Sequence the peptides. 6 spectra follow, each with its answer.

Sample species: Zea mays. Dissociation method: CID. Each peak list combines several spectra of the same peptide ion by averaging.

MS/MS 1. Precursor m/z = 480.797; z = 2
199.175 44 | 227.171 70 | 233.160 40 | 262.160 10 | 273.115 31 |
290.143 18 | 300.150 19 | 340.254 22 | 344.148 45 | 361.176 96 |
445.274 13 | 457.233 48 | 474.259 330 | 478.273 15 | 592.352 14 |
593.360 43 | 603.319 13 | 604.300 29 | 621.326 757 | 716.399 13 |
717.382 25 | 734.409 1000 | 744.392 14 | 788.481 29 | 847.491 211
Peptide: LLLFLADR
Chance of being right: 99%
Order not fixed by the main ion series: D7-R8
Annotation: 199.18 (a2); 227.17 (b2); 273.12 (y2-NH3); 290.14 (y2); 300.15 (internal LAD); 340.25 (b3); 344.15 (y3-NH3); 361.18 (y3); 445.27 (internal LFLA); 457.23 (y4-NH3); 474.26 (y4); 603.32 (y5-H2O); 604.30 (y5-NH3); 621.33 (y5); 716.40 (y6-H2O); 717.38 (y6-NH3); 734.41 (y6); 847.49 (y7)

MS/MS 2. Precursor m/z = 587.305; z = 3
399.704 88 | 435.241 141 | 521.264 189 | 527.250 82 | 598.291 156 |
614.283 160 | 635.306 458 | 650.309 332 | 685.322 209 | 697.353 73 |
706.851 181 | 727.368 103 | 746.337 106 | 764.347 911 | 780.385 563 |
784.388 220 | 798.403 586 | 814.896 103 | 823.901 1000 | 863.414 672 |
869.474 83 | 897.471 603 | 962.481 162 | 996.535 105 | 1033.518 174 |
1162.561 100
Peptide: LSFLHEAVVENWSTK
Chance of being right: 99%
Order not fixed by the main ion series: W12-K15
Annotation: 399.70 (b7 2+); 521.26 (y4); 527.25 (internal FLHE); 635.31 (y5); 650.31 (y11 2+); 706.85 (y12 2+); 727.37 (b6); 746.34 (y6-H2O); 764.35 (y6); 780.39 (y13 2+); 798.40 (b7); 814.90 (y14-H2O 2+); 823.90 (y14 2+); 863.41 (y7); 869.47 (a8); 897.47 (b8); 962.48 (y8); 996.54 (b9); 1033.52 (y9); 1162.56 (y10)

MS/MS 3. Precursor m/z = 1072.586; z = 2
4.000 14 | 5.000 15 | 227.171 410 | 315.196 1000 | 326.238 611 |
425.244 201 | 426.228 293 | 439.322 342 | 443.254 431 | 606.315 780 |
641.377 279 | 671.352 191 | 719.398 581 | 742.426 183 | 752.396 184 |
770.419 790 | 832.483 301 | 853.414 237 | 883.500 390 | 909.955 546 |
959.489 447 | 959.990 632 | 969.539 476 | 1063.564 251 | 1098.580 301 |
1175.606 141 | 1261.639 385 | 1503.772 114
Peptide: LLVLSDEIYEHIIYQPAK
Chance of being right: 99%
Order not fixed by the main ion series: S5-D6, P16-K18
Annotation: 227.17 (b2); 315.20 (y3); 326.24 (b3); 425.24 (y4-H2O); 426.23 (y4-NH3); 439.32 (b4); 443.25 (y4); 606.32 (y5); 641.38 (b6); 719.40 (y6); 742.43 (a7); 770.42 (b7); 832.48 (y7); 853.41 (y14 2+); 883.50 (b8); 909.96 (y15 2+); 959.49 (y16 2+); 959.99 (y16 2+ 13C); 969.54 (y8); 1063.56 (precursor-H2O 2+); 1098.58 (y9); 1175.61 (b10); 1261.64 (y10); 1503.77 (y12)

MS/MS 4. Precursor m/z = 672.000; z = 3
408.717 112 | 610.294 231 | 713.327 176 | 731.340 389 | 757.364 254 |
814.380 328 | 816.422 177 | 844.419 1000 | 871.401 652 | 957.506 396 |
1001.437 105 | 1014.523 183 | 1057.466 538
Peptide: NFRPESLLGEGGFGC(cam)VFK
Chance of being right: 90%
Order not fixed by the main ion series: N1-S6, G14-K18
Annotation: 610.29 (y5); 713.33 (b6-H2O); 731.34 (b6); 757.36 (y6); 814.38 (y7); 816.42 (a7); 844.42 (b7); 871.40 (y8); 957.51 (b8); 1014.52 (b9); 1057.47 (y10)

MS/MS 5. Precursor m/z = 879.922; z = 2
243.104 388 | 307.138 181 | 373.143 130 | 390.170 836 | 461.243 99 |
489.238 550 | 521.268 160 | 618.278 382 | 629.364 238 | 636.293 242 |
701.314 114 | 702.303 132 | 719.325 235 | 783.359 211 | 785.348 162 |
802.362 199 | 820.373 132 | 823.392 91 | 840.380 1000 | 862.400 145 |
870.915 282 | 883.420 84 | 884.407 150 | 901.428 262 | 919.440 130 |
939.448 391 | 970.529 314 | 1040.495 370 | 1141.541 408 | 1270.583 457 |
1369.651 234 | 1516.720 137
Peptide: NQFVETTVGFDTIC(cam)K
Chance of being right: 99%
Order not fixed by the main ion series: N1-Q2, T12-I13, C14-K15
Annotation: 243.10 (b2); 307.14 (y2); 373.14 (b3-NH3); 390.17 (b3); 461.24 (a4); 489.24 (b4); 521.27 (y4); 618.28 (b5); 636.29 (y5); 701.31 (b6-H2O); 702.30 (b6-NH3); 719.33 (b6); 783.36 (y6); 802.36 (b7-H2O); 820.37 (b7); 840.38 (y7); 901.43 (b8-H2O); 919.44 (b8); 939.45 (y8); 1040.50 (y9); 1141.54 (y10); 1270.58 (y11); 1369.65 (y12); 1516.72 (y13)

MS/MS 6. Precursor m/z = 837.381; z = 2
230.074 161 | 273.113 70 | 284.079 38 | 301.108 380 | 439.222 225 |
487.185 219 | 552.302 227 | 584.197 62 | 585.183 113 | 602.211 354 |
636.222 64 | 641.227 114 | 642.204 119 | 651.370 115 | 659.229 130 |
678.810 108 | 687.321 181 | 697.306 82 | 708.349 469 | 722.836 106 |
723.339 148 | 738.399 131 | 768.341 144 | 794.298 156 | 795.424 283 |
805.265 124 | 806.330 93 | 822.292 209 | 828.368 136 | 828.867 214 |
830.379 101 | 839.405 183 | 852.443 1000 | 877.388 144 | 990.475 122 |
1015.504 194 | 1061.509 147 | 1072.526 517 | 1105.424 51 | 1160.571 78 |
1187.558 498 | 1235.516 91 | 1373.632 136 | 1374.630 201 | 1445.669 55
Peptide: NDAWDGYGGSVLYTR
Chance of being right: 99%
Order not fixed by the main ion series: N1-D2, Y13-R15
Annotation: 230.07 (b2); 273.11 (a3); 284.08 (b3-NH3); 301.11 (b3); 439.22 (y3); 487.19 (b4); 552.30 (y4); 584.20 (b5-H2O); 585.18 (b5-NH3); 602.21 (b5); 641.23 (b6-H2O); 642.20 (b6-NH3); 651.37 (y5); 659.23 (b6); 678.81 (y12-NH3 2+); 687.32 (y12 2+); 722.84 (y13 2+); 723.34 (y13 2+ 13C); 738.40 (y6); 794.30 (a7); 795.42 (y7); 805.27 (b7-NH3); 822.29 (b7); 828.37 (precursor-H2O 2+); 828.87 (precursor-NH3 2+); 852.44 (y8); 1015.50 (y9); 1072.53 (y10); 1187.56 (y11); 1235.52 (b12); 1373.63 (y12); 1374.63 (y12 13C)